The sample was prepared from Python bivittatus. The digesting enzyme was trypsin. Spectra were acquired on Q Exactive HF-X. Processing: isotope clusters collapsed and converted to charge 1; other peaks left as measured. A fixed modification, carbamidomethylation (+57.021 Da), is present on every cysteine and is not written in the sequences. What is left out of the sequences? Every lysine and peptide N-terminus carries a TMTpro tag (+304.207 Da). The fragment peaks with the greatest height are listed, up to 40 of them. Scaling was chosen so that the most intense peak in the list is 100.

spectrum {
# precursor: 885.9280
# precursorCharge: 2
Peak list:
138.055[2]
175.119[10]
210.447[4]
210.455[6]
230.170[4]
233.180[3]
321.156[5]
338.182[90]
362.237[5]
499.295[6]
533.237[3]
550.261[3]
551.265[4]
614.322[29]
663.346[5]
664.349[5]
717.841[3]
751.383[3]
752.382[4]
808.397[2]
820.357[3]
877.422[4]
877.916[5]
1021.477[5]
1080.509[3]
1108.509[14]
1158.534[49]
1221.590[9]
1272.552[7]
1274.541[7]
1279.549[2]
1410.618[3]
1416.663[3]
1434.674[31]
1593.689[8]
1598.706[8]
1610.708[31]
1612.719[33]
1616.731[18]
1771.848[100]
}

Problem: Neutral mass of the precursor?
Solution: Neutral mass: 1769.841 Da; formula: (m/z − 1.00728) × 2.

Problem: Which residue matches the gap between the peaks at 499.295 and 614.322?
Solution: The spacing comes out at 115.027. That corresponds to aspartate (D), residue mass 115.027.

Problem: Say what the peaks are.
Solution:
y1: 175.119
y2: 338.182
y4: 550.261
y5: 663.346
y11: 1272.552
b1: 362.237
b2: 499.295
b3: 614.322
b4: 751.383
b5: 808.397
b8: 1108.509
b9: 1221.590
y2-NH3: 321.156
y4-NH3: 533.237
a8: 1080.509
parent-NH3++: 877.422

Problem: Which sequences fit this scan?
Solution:
- GHDHGNGELPDYR, 99%

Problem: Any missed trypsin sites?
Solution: No site was missed.